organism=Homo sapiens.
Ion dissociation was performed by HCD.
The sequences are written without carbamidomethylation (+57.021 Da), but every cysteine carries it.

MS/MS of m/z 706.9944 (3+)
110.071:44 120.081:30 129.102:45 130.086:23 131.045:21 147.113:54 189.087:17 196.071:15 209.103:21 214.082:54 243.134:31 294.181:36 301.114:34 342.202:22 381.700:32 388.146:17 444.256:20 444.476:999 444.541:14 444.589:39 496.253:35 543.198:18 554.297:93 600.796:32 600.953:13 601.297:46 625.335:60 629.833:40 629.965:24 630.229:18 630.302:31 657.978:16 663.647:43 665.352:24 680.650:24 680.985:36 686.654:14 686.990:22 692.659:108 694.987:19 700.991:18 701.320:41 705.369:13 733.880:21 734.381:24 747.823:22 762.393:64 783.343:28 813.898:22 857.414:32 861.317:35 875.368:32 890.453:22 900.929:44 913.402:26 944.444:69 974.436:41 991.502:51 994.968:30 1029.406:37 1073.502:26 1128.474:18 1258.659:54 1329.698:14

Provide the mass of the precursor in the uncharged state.
Multiplying (m/z − 1.00728) by 3 gives a neutral mass of 2117.961 Da.

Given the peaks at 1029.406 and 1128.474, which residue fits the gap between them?
The observed gap, 99.068, agrees with the residue mass of valine (V), 99.068.

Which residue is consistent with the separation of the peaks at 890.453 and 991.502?
A gap of 101.049 fits threonine (T), residue mass 101.048.

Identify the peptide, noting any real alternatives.
[Carbamyl]-STSSSCHAPAVTQHAPYFK
Certainty: 99%

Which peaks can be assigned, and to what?
110.071 imm. H, 120.081 imm. F, 129.102 y(1)-18, 130.086 y(1)-17, 131.045 b(1), 147.113 y(1), 189.087 internal TS, 209.103 internal HA, 214.082 b(2)-18, 294.181 y(2), 301.114 b(3)-18, 381.700 y(6)^2, 388.146 b(4)-18, 496.253 y(8)^2, 554.297 y(4), 600.953 y(16)^3, 625.335 y(5), 629.833 y(11)^2, 629.965 y(17)^3, 630.302 y(17)^3 iso1, 663.647 y(18)^3, 665.352 y(12)^2, 700.991 precursor-18^3, 701.320 precursor-17^3, 733.880 y(13)^2, 734.381 y(13)^2 iso1, 747.823 b(14)^2, 762.393 y(6), 783.343 b(15)^2, 813.898 y(14)^2, 857.414 y(15)^2, 861.317 b(8), 890.453 y(7), 900.929 y(16)^2, 913.402 b(17)^2, 944.444 y(17)^2, 991.502 y(8), 994.968 y(18)^2, 1029.406 b(10), 1128.474 b(11), 1258.659 y(11), 1329.698 y(12)